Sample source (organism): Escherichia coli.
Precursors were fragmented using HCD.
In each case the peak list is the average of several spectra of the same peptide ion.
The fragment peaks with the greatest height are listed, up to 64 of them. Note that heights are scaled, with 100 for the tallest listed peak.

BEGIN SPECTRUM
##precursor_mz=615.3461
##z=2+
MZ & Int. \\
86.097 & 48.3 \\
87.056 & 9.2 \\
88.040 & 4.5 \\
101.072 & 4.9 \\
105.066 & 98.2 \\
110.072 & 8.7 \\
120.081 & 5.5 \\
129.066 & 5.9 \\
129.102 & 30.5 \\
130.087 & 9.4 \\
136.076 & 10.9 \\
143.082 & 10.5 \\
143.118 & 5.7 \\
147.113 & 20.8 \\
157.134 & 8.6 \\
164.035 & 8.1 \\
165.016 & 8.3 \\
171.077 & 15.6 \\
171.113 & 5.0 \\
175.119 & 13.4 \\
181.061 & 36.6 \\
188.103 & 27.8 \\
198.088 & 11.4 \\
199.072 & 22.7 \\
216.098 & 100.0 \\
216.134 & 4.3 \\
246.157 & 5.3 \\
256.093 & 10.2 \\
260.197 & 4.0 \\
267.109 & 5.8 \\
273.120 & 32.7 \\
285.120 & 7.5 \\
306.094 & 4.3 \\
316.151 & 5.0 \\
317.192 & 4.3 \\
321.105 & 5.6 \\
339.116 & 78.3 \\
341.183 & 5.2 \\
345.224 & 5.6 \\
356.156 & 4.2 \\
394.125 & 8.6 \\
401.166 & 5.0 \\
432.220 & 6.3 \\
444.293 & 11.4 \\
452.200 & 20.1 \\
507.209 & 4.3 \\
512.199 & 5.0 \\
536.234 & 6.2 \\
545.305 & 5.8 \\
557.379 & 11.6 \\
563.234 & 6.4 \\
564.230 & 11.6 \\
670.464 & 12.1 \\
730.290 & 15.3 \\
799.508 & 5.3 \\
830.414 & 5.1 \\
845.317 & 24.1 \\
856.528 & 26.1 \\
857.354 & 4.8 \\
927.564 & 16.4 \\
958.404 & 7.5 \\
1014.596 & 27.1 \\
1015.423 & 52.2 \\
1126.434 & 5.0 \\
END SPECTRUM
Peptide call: NTSAGELIVVAR, probability 99%
PTMs: none
Chemical formula: C52H92N16O18
Calculated mass: 1228.6776 Da
Intensity explained: 36%
Cleavages seen: 10 of 11
Order not fixed by the main ion series: N1-T2
Marked peaks:
mz,ion
86.097,imm. L/I
87.056,a1
175.119,y1
188.103,a2
198.088,b2-18
199.072,b2-17
216.098,b2
246.157,y2
285.120,b3-18
345.224,y3
356.156,b4-18
444.293,y4
557.379,y5
670.464,y6
799.508,y7
856.528,y8
927.564,y9
1014.596,y10